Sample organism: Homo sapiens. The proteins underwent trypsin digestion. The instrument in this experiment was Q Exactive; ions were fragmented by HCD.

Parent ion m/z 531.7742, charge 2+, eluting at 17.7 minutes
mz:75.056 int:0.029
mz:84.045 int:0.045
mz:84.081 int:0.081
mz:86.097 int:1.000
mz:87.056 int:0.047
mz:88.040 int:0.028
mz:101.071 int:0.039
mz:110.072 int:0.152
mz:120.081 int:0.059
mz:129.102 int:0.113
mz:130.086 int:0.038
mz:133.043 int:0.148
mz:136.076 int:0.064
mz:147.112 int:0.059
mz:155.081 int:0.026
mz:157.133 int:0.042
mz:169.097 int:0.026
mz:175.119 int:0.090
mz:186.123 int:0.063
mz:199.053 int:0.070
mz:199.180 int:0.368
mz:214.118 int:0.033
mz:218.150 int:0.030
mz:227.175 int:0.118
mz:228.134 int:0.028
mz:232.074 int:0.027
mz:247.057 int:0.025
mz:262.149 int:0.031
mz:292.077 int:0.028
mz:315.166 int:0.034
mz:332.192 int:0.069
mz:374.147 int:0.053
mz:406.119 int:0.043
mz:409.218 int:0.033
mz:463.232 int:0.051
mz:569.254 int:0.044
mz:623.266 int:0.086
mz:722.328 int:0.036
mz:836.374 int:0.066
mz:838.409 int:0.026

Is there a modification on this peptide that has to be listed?
Yes, this peptide has carbamidomethylation on C5.

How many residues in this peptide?
9 residues in total.

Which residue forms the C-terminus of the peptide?
K (lysine).

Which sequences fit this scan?
LLNVC(cam)MNAK
Estimated confidence: confident

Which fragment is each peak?
mz,ion
147.112,y1 +K
218.150,y2 +A
332.192,y3 +N
463.232,y4 +M
623.266,y5 +C(cam)
722.328,y6 +V
836.374,y7 +N
227.175,b2 +LL
129.102,y1-H2O
130.086,y1-NH3
315.166,y3-NH3
199.180,a2
186.123,int(NV-CO)
214.118,int(NV)
228.134,int(LN)
292.077,int(C(cam)M)
374.147,int(NVC(cam))
406.119,int(C(cam)MN)
84.081,imm K-NH3
86.097,imm L/I
87.056,imm N
133.043,imm C(cam)

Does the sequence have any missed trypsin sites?
There are none.

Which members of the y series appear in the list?
y1, y2, y3, y4, y5, y6 and y7.

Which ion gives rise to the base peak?
Peak m/z 86.097 -> imm L/I: the immonium ion of leucine or isoleucine.

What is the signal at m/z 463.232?
The m/z 463.232 peak is y4, meaning the last 4 residues (MNAK), charge 1+.